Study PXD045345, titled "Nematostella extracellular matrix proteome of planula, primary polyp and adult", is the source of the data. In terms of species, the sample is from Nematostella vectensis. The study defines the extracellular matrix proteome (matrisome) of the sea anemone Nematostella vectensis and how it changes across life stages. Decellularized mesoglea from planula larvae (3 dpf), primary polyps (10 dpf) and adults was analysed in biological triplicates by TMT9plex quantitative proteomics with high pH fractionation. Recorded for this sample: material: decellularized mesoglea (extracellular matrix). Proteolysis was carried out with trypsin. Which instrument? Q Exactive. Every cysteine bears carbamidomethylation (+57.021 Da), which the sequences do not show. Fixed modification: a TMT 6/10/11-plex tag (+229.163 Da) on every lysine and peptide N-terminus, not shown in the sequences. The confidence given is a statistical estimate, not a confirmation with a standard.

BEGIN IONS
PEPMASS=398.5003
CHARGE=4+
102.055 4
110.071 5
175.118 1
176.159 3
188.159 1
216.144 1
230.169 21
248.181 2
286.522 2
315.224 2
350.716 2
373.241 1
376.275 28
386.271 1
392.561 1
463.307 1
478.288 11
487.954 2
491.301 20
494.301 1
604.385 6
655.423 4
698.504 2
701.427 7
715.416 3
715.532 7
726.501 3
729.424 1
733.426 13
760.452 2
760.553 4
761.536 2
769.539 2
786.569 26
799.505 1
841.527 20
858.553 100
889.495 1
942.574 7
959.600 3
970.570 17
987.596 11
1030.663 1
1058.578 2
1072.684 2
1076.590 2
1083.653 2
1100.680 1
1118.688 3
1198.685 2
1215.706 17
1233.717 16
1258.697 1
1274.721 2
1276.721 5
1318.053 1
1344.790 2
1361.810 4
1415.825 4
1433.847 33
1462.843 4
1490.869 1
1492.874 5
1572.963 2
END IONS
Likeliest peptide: RKDELDK
ID confidence: low
Competing matches: RKDEIDK (low)
Peak labels (top candidate): [(376.275, "y1"), (491.301, "y2"), (604.385, "y3"), (733.426, "y4"), (386.271, "b1"), (858.553, "b3"), (987.596, "b4"), (494.301, "b4++"), (1100.680, "b5"), (1215.706, "b6"), (715.416, "y4-H2O"), (726.501, "b2-NH3"), (841.527, "b3-NH3"), (970.570, "b4-NH3"), (1083.653, "b5-NH3"), (1198.685, "b6-NH3"), (715.532, "a2"), (959.600, "a4"), (1072.684, "a5"), (102.055, "imm E"), (230.169, "cleaved tag")]